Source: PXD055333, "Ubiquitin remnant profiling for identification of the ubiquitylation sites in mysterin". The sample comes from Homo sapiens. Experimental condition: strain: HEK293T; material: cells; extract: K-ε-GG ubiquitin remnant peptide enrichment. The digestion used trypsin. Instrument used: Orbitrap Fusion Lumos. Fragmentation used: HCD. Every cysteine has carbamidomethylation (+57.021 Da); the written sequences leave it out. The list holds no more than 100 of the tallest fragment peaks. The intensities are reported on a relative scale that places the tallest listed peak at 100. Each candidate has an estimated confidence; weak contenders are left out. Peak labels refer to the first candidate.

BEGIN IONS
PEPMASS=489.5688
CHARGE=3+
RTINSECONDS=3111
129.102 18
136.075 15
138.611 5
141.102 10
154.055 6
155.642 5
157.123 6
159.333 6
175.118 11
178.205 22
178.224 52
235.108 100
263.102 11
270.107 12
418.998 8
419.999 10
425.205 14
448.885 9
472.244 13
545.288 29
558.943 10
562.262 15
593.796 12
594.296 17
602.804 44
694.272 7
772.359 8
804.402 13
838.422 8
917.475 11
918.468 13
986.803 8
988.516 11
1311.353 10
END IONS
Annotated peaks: y1-H2O at 129.102, imm Y at 136.075, a2 at 235.108, b2 at 263.102, y3 at 425.205, y8++ at 545.288, y4 at 562.262, y9-H2O++ at 593.796, y9-NH3++ at 594.296, y9++ at 602.804, y5 at 804.402, y6 at 917.475, y7 at 988.516
Putative peptide: DFDTALK[+114.0429]HYDK, probability 0.99
Molecular formula: C65H95N17O22; Precursor mass error: +0.6 ppm; Matched intensity: 56%; Backbone bonds with an ion: 7 of 10; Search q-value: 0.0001; Taxon: Homo sapiens